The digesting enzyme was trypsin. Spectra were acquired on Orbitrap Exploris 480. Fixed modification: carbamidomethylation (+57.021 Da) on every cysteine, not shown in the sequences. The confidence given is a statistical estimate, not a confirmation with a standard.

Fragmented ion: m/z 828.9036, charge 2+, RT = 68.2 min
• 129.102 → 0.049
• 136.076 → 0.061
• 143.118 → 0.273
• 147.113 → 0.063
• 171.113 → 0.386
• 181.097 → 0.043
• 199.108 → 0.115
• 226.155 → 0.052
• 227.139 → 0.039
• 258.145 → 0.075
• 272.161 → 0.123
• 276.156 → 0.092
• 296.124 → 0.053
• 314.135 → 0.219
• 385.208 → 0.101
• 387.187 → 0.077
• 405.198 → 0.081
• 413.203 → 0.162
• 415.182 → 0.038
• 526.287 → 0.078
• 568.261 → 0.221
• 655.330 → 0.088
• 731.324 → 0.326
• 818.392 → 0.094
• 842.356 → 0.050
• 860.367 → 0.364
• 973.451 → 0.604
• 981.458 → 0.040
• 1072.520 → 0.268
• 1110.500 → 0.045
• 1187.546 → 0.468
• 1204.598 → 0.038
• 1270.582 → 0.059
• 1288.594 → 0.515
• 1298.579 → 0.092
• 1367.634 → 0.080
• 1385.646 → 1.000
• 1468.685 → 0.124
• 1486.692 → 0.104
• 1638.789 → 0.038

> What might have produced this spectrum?
GLTPTDVLEYYEEK (99%)

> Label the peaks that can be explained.
129.102 [y1-H2O], 136.076 [immonium Y], 143.118 [a2], 147.113 [y1], 171.113 [b2], 181.097 [int TP-H2O], 199.108 [int TP], 258.145 [y2-H2O], 272.161 [b3], 276.156 [y2], 296.124 [int PTD-H2O], 314.135 [int PTD], 387.187 [y3-H2O], 405.198 [y3], 413.203 [int PTDV], 415.182 [int TPTD], 526.287 [int PTDVL], 568.261 [y4], 655.330 [int PTDVLE], 731.324 [y5], 842.356 [y6-H2O], 860.367 [y6], 973.451 [y7], 1072.520 [y8], 1187.546 [y9], 1270.582 [y10-H2O], 1288.594 [y10], 1367.634 [y11-H2O], 1385.646 [y11], 1468.685 [y12-H2O], 1486.692 [y12]

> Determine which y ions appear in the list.
y1, y2, y3, y4, y5, y6, y7, y8, y9, y10, y11 and y12.